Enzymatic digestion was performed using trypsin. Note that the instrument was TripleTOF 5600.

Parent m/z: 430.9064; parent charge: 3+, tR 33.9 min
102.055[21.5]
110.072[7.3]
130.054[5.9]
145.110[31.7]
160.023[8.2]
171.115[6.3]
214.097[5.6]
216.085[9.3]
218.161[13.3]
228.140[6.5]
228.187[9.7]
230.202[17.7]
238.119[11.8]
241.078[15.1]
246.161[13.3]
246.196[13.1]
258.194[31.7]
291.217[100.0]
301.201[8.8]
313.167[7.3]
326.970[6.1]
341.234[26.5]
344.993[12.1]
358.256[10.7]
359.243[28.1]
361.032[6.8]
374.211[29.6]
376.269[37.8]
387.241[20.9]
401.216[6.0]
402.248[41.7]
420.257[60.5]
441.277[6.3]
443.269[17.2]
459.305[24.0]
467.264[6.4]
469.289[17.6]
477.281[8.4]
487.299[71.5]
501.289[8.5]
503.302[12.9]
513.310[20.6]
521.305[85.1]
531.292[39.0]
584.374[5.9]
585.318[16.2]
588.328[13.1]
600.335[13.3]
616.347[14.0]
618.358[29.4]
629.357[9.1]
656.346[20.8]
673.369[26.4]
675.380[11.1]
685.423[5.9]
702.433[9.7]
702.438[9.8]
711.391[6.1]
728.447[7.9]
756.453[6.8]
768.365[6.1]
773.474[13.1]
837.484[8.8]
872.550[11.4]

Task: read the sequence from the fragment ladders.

Charge 3+ and m/z 430.9064 put the neutral mass of the precursor at 1289.697 Da.

y ions, from the C-terminus, starting at water plus a proton (19.018):
y1 291.217: +272.199 = K(+144.10)
y2 420.257: +129.040 = E
y3 521.305: +101.048 = T
y4 618.358: +97.053 = P
y5 675.380: +57.022 = G
Step from the final y ion to the whole peptide (MH+): 615.32 = a gap that this step does not resolve

Here is the b series, read from the N-terminus and starting from a proton (1.007):
b1 258.194: +257.187 = L/I with the terminal +144.10
b2 359.243: +101.049 = T
b3 487.299: +128.056 = Q
b4 616.347: +129.048 = E
b5 673.369: +57.022 = G

So the match is (itraq4)-LTQEGPTEK(itraq4), and its mass works out to 1289.707 Da. The ladders do not distinguish L from I.

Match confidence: 0.99
Ions assigned: {"y(1)": 291.217, "y(3)": 521.305, "b(3)": 487.299, "y(2)": 420.257, "y(2)-H2O": 402.248, "cleaved tag": 145.110, "b(1)": 258.194, "y(4)": 618.358, "b(2)": 359.243, "b(2)-H2O": 341.234, "b(5)": 673.369, "a(3)": 459.305, "Imm-E": 102.055, "b(5)-NH3": 656.346, "a(1)": 230.202, "b(3)-H2O": 469.289, "b(4)": 616.347, "y(3)-H2O": 503.302, "y(5)": 675.380}